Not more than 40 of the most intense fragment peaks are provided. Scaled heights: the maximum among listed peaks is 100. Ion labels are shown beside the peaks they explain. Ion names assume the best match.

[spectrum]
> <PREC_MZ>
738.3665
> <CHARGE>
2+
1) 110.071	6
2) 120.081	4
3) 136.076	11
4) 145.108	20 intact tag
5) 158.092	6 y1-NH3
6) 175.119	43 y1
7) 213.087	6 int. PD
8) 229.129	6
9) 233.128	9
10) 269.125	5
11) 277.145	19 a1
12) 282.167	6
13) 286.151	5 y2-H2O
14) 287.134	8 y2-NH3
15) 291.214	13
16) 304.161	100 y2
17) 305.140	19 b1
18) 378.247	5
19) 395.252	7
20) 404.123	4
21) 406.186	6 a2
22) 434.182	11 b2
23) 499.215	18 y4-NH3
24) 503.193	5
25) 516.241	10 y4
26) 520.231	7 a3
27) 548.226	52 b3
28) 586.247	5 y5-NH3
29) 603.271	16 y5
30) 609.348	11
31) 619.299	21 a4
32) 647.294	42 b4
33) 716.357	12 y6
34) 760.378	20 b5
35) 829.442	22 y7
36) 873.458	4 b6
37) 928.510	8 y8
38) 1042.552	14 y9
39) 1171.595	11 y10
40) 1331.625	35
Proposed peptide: [+144.1021]-C[+57.0215]ENVLLSPDER
Confidence in the match: 99%
Mass error: -1.6 ppm; Share of listed intensity explained: 80%; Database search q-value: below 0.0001; Source protein: Testis-specific serine/threonine-protein kinase 6 (Tssk6, Q925K9); Location: 138-148; Taxon: Mus musculus; Observed mass: 1474.718 Da; Residues the ladder does not order: P8-D9

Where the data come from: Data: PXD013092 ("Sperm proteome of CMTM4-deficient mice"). Source organism: Mus musculus. Recorded for this sample: material: sperm; itraq mix: Cmtm4 knockout and wild type. The sample was digested using trypsin. Data were collected on Q Exactive.